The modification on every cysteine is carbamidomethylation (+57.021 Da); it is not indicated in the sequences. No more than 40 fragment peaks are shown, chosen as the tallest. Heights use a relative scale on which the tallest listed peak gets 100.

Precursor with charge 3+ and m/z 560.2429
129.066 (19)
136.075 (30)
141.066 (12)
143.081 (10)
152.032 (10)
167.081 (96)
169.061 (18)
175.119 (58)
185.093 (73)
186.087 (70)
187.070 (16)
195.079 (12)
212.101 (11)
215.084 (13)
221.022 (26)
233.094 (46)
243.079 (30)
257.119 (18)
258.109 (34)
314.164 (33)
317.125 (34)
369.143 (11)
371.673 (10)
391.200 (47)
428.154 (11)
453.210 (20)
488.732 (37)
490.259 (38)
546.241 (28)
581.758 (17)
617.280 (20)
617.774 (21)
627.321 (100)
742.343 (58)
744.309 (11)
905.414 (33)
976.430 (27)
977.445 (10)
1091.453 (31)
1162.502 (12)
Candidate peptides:
* EMGQAADAYDHVTDR (confidence 0.99)
PTMs: none; Calculated mass: 1677.7053 Da; Precursor mass error: +0.9 ppm; Cleavages seen: 10 of 14; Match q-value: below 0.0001; From protein: dTDP-glucose 4,6-dehydratase (cps2N, Q04MA3); Protein's organism: Streptococcus pneumoniae; Neutral mass: 1677.707 Da; Residues whose order the peaks leave open: E1-Q4, T13-D14
Interpreted peaks: y1 = 175.119, y3 = 391.200, y4 = 490.259, y5 = 627.321, y5^2+ = 314.164, y6 = 742.343, y6^2+ = 371.673, y7 = 905.414, y7^2+ = 453.210, y8 = 976.430, y8^2+ = 488.732, y9 = 1091.453, y9^2+ = 546.241, y10 = 1162.502, y10^2+ = 581.758, y11^2+ = 617.280, b2-18 = 243.079, b4-18 = 428.154, a2 = 233.094, int AA = 143.081, int GQ = 186.087, int AD = 187.070, int AAD = 258.109, int MGQ = 317.125, Y immonium = 136.075

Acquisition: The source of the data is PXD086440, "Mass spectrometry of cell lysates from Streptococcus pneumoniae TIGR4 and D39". The study's record names Streptococcus pneumoniae TIGR4 and Streptococcus pneumoniae D39. Sample conditions: strain: D39; genotype: wild type; material: cell lysate; extract: size-exclusion fractions 4-5, >10 kDa, SDS-PAGE band. Digestion was done with trypsin. For these measurements the instrument was Q Exactive HF.